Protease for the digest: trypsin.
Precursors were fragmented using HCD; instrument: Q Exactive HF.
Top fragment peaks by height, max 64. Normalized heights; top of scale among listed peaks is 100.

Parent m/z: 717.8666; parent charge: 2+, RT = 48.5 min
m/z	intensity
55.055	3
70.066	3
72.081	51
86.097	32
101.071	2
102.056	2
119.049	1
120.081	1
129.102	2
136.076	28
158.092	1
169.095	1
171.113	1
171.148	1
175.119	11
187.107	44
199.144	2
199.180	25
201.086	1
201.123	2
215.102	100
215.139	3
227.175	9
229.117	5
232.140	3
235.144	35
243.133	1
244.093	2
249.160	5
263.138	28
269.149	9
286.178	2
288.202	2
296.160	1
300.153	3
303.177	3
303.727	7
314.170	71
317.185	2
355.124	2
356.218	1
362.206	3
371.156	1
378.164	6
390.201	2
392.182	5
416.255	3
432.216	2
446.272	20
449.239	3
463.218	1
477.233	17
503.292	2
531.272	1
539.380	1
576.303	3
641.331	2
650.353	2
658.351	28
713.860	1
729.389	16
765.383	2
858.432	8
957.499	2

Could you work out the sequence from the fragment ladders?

Precursor: m/z 717.8666; charge: 2+; neutral mass: 1433.719 Da.

y series | from C-terminus | start H2O + H+ (19.018):
y1 175.119: +156.101 = R
y2 232.140: +57.021 = G
y3 303.177: +71.037 = A
y4 416.255: +113.078 = L/I
y5 503.292: +87.037 = S
y6 650.353: +147.061 = F
y7 765.383: +115.030 = D
What remains between the final y ion and the whole peptide (MH+)? 669.34 = a gap of unknown composition

The b series is read from the N-terminus and starts from a proton (1.007):
b2 227.175: +226.168 = tentatively L/I + L/I
b3 356.218: +129.043 = E

The complement of y 765.383 lies 314.13 from b 356.218: a gap that may be Q + W (this step gives no order)

Result: [gap 226.168]E[gap 314.13]DFSLAGR, incomplete where a mass is shown. Each L may be isoleucine.

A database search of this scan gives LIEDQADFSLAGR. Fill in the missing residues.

The gap of 226.168 is LI, calculated 226.168.
The gap of 314.13 is DQA, calculated 314.123.
Total: 1433.715 Da calculated, 1433.719 Da from the precursor.

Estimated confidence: highly likely
Peak labels: immonium L/I 86.097, a2 199.180, y1 175.119, b2 227.175, y3 303.177, y2 232.140, y4 416.255, y6 650.353, y5 503.292, y7 765.383, immonium E 102.056, immonium Q 101.071, immonium F 120.081, b3 356.218, y1-NH3 158.092
Probably co-isolated: DVVYVEAPDSALR (2+), giving b2 215.102, y2 288.202, b3 314.170, y4 446.272, b4 477.233, b5 576.303, y6 658.351, y7 729.389, y8 858.432, y9 957.499